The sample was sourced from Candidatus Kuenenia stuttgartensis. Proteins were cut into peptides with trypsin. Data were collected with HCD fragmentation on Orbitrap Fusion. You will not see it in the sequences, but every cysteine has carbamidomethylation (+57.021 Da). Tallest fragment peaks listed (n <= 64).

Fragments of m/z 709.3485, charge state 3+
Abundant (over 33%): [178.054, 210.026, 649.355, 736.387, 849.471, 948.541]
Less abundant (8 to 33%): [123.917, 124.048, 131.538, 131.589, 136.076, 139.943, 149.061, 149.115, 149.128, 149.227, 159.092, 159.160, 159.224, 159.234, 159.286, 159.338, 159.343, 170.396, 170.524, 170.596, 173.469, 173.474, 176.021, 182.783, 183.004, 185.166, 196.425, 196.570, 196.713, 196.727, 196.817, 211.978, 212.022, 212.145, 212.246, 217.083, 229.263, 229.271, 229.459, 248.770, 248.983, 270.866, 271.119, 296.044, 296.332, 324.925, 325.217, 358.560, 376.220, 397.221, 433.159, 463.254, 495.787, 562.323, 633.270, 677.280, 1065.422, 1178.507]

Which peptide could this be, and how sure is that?
1) TDESPFWSDIVISSVSTQK | confident, 99%

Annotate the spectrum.
immonium W at 159.092, b2 at 217.083, y3 at 376.220, b4 at 433.159, y4 at 463.254, y5 at 562.323, internal PFWSD at 633.270, y6 at 649.355, b6 at 677.280, y7 at 736.387, y8 at 849.471, y9 at 948.541, b9 at 1065.422, b10 at 1178.507

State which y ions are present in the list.
y3, y4, y5, y6, y7, y8 and y9.